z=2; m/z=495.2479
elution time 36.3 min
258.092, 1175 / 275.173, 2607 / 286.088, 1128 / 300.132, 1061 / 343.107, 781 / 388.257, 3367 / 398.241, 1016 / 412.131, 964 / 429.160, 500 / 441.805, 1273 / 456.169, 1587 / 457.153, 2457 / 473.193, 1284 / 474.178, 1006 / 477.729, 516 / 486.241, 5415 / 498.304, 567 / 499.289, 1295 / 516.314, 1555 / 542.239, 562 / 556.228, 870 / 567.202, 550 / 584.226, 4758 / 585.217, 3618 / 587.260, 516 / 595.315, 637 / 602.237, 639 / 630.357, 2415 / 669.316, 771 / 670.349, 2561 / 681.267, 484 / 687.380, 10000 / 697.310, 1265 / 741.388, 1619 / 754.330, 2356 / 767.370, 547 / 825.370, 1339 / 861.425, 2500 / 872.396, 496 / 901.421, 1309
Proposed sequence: QC[+71.0371]GNQIGAK
Est. probability: 99%
Modifications: propionamide on C2; Calculated mass: 988.4760 Da; Peptide ends: one end was not made by the enzyme; Order not shown by the fragments: G7-K9
Fragment assignments: y3 275.173, y4 388.257, y5 516.314, y6 630.357, y7 687.380, y8 861.425, b4 474.178, b5 602.237, y5-NH3 499.289, y7-NH3 670.349, b2-NH3 286.088, b3-NH3 343.107, b4-H2O 456.169, b4-NH3 457.153, b5-H2O 584.226, b5-NH3 585.217, b6-H2O 697.310, b7-H2O 754.330, b8-H2O 825.370, parent-H2O^2+ 486.241, internal-GNQ 300.132

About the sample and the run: Derived from Homo sapiens. Conditions of this sample: material: cerebral cortex; clinical group: chronic traumatic encephalopathy; extract: sarkosyl-insoluble fraction. Enzyme used for proteolysis: trypsin. Mass spectrometer used: timsTOF Pro.